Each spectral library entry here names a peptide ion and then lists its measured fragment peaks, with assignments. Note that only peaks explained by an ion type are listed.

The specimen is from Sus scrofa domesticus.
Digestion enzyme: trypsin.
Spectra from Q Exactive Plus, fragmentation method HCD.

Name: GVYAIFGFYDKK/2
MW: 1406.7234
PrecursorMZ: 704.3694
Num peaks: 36
120.08 186 F immonium
129.10 522 a2
130.09 76 y1-NH3
136.08 999 Y immonium
147.11 185 y1
157.10 90 b2
157.13 88 int AI-CO
185.13 34 int AI
205.10 28 int FG
207.11 112 int YA-CO
235.11 185 int YA
244.13 56 int DK
257.20 33 y2-H2O
275.21 229 y2
320.16 533 b3
352.17 58 int FGF
363.20 97 a4
389.22 38 int AIFG
390.23 49 y3
391.20 487 b4
452.73 30 y7^2
476.29 45 a5
483.19 28 int GFYD
504.28 56 b5
509.27 57 y8^2
544.79 79 y9^2
553.30 88 y4
626.32 88 y10^2
700.37 44 y5
708.37 27 b7
757.39 360 y6
886.45 37 y7-H2O
904.46 821 y7
1017.54 407 y8
1088.58 304 y9
1251.64 148 y10
ID confidence: 99%

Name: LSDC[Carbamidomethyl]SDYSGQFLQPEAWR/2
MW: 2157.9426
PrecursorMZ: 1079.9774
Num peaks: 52
133.04 29 C(cam) immonium
136.08 18 Y immonium
173.13 14 a2
175.12 100 y1
201.12 26 b2
248.07 22 int C[Carbamidomethyl]S
273.12 11 int SGQ
276.06 38 int DC[Carbamidomethyl]
298.14 38 b3-H2O
316.15 38 b3
345.09 25 int SDC[Carbamidomethyl]-H2O
361.20 79 y2
363.10 86 int SDC[Carbamidomethyl]
366.13 17 int SDY
432.23 125 y3
436.18 10 int YSGQ
448.18 18 a4
476.18 26 b4
478.12 39 int DC[Carbamidomethyl]SD
526.16 18 int C[Carbamidomethyl]SDY
545.20 11 b5-H2O
561.28 29 y4
640.32 13 y5-H2O
641.30 33 y5-NH3
658.33 999 y5
660.23 25 b6-H2O
678.24 52 b6
768.38 31 y6-H2O
769.36 46 y6-NH3
786.39 255 y6
813.31 16 a7
823.29 19 b7-H2O
841.30 35 b7
899.47 150 y7
910.32 20 b8-H2O
928.33 20 b8
1046.54 177 y8
1095.40 13 b10-H2O
1113.41 27 b10
1157.57 11 y9-NH3
1174.60 48 y9
1214.59 13 y10-NH3
1231.62 203 y10
1242.47 17 b11-H2O
1260.48 27 b11
1301.63 15 y11-NH3
1318.65 247 y11
1373.57 19 b12
1481.72 92 y12
1501.62 12 b13
1596.74 52 y13
1683.77 43 y14
ID confidence: 99%